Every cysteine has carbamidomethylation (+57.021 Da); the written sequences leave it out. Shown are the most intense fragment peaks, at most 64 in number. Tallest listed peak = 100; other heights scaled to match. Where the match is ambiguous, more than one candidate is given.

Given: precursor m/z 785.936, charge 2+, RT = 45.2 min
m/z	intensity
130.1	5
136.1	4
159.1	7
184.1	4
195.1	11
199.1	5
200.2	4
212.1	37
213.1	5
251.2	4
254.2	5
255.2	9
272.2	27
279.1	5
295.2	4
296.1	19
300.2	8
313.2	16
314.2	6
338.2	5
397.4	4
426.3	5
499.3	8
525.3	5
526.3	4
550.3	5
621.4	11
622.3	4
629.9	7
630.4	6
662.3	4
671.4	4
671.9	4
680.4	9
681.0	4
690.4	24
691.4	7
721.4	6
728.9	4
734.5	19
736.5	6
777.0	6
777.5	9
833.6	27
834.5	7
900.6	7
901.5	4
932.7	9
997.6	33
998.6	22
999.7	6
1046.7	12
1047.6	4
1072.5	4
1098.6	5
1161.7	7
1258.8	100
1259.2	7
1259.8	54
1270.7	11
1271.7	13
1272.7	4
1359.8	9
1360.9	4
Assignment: NPTPDNVVLALVYR (0.99)
Modifications: none | Chemical formula: C71H115N19O21 | Calculated monoisotopic mass: 1569.8515 Da | Matched intensity: 49% | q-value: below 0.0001 | Taxon: Nitrosopumilus maritimus | Measured neutral mass: 1569.857 Da | Residues whose order the peaks leave open: L11-V12, Y13-R14
Marked peaks: [(338.2, "y2"), (550.3, "y4"), (621.4, "y5"), (734.5, "y6"), (833.6, "y7"), (932.7, "y8"), (1046.7, "y9"), (1161.7, "y10"), (1258.8, "y11"), (629.9, "y11^2"), (1359.8, "y12"), (680.4, "y12^2"), (728.9, "y13^2"), (212.1, "b2"), (313.2, "b3"), (525.3, "b5"), (195.1, "b2-NH3"), (295.2, "b3-H2O"), (296.1, "b3-NH3"), (721.4, "b7-NH3"), (184.1, "a2"), (777.0, "p-H2O^2"), (136.1, "immonium Y"), (834.5, "y7 13C"), (1047.6, "y9 13C"), (1360.9, "y12 13C")]

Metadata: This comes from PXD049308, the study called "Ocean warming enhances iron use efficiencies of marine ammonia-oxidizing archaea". The sample was sourced from Nitrosopumilus maritimus SCM1. The digestion used trypsin. Which instrument? Orbitrap Fusion. Low-resolution MS/MS; allow 0.5 m/z on fragment masses.